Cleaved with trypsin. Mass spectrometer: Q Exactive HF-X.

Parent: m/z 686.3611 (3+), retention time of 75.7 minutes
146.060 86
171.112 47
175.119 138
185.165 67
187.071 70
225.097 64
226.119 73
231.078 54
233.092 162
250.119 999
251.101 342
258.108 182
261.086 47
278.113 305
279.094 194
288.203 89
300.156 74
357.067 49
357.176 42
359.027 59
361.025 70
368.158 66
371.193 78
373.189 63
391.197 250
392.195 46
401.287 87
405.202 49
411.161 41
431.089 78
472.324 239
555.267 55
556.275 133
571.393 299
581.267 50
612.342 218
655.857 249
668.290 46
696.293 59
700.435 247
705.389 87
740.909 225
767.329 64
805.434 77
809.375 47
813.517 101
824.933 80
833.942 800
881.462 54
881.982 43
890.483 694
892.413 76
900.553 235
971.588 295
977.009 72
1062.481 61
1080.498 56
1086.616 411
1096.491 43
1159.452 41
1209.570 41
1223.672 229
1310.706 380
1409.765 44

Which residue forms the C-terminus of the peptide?
That is arginine (R).

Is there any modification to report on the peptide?
Yes, it carries deamidation on N10.

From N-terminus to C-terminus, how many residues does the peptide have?
Its length is 19 residues.

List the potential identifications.
1. NYLGEAVSHN(deam)ASLEVAILR	high, 99%

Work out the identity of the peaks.
y1 (175.119); y2 (288.203); y3 (401.287); y4 (472.324); y5 (571.393); y6 (700.435); y7 (813.517); y8 (900.553); y9 (971.588); y10 (1086.616); y11 (1223.672); y11(2+) (612.342); y12 (1310.706); y12(2+) (655.857); y13 (1409.765); y13(2+) (705.389); y14(2+) (740.909); y15(2+) (805.434); y16(2+) (833.942); y17(2+) (890.483); b2 (278.113); b3 (391.197); y16-18(2+) (824.933); b2-17 (261.086); b3-18 (373.189); a2 (250.119); internal LG (171.112); internal GE (187.071); internal SH (225.097); internal GEA (258.108); internal LGE (300.156); internal GEAV (357.176); internal LGEA (371.193); internal SHN(deam)A (411.161)

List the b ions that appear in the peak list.
b2 and b3.

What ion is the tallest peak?
The signal at m/z 250.119 corresponds to a2, namely the first 2 residues (NY), charge 1+, minus CO.